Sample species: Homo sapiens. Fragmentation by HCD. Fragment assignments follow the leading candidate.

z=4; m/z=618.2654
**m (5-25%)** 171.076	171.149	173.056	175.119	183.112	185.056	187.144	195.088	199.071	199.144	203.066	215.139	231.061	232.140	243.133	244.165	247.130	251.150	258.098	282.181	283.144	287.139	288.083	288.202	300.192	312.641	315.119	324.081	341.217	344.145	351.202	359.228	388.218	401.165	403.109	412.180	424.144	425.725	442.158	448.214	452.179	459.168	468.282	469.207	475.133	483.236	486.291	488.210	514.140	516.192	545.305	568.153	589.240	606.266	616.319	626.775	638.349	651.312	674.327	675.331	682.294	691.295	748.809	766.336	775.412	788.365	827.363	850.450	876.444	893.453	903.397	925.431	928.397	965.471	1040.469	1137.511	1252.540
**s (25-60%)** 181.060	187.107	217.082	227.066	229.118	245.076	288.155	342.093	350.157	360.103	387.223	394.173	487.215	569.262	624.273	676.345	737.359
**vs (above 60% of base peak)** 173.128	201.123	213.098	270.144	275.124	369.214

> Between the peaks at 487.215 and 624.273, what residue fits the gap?
Here the gap is 137.058, a match for histidine (H) with its residue mass of 137.059.

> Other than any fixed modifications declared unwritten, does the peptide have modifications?
Negative.

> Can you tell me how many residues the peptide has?
The peptide has 22 residues.

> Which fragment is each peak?
213.098 -> y2+ +HG, 350.157 -> y3+ +H, 487.215 -> y4+ +H, 624.273 -> y5+ +H, 312.641 -> y5++, 737.359 -> y6+ +L, 850.450 -> y7+ +L, 425.725 -> y7++, 965.471 -> y8+ +D, 483.236 -> y8++, 1137.511 -> y10+ +GD, 569.262 -> y10++, 1252.540 -> y11+ +D, 626.775 -> y11++, 691.295 -> y12++ +E, 748.809 -> y13++ +D, 187.107 -> b2+ +SV, 288.155 -> b3+ +T, 387.223 -> b4+ +V, 486.291 -> b5+ +V, 195.088 -> y2-H2O+, 469.207 -> y4-H2O+, 682.294 -> y12-H2O++, 270.144 -> b3-H2O+, 369.214 -> b4-H2O+, 468.282 -> b5-H2O+, 359.228 -> a4+, 282.181 -> int. VTV-H2O, 288.083 -> int. DGD, 300.192 -> int. VTV, 342.093 -> int. EDD-H2O, 344.145 -> int. VED, 360.103 -> int. EDD, 401.165 -> int. GDDL, 403.109 -> int. DGDD, 412.180 -> int. HHH, 459.168 -> int. VEDD, 475.133 -> int. DDED

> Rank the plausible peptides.
SVTVVEDDEDEDGDDLLHHHHG (confidence 0.99)

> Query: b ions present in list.
b2, b3, b4 and b5.

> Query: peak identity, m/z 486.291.
For m/z 486.291, the assignment is b5+: the first 5 residues (SVTVV), charge 1+.

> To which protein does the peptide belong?
Prelamin-A/C (LMNA, P02545), residues 546 to 567.

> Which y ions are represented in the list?
y2, y3, y4, y5, y6, y7, y8, y10, y11, y12 and y13.